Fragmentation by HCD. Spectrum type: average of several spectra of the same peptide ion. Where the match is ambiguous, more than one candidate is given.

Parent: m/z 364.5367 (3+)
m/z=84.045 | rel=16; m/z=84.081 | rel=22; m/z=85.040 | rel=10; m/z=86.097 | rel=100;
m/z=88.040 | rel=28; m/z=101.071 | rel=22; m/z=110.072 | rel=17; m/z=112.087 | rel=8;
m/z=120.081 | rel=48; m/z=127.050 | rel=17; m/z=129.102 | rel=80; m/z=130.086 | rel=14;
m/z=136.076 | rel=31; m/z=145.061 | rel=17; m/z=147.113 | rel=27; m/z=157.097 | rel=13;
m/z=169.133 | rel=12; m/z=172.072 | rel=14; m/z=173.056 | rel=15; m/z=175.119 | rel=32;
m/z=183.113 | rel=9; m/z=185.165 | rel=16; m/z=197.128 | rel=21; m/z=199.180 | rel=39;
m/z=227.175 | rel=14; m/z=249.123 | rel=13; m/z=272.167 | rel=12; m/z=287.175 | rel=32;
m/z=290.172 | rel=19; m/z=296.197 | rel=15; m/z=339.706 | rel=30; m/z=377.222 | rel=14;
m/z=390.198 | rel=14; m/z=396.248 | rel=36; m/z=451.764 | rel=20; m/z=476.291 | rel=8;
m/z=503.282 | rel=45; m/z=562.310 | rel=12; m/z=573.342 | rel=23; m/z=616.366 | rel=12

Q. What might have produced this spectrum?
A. {"DGQLVFTRR": "99%"}

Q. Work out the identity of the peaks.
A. y1 +R 175.119; y4(2+) +FTR 290.172; y5(2+) +V 339.706; y6(2+) +L 396.248; b2 +DG 173.056; y4-NH3 562.310; y7-NH3(2+) 451.764; a1 88.040; a2 145.061; Q-NH3 immonium 84.045; L/I immonium 86.097; Q immonium 101.071; R-NH3 immonium 112.087; F immonium 120.081

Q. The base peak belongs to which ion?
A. Peak m/z 86.097 -> L/I immonium: the immonium ion of leucine or isoleucine.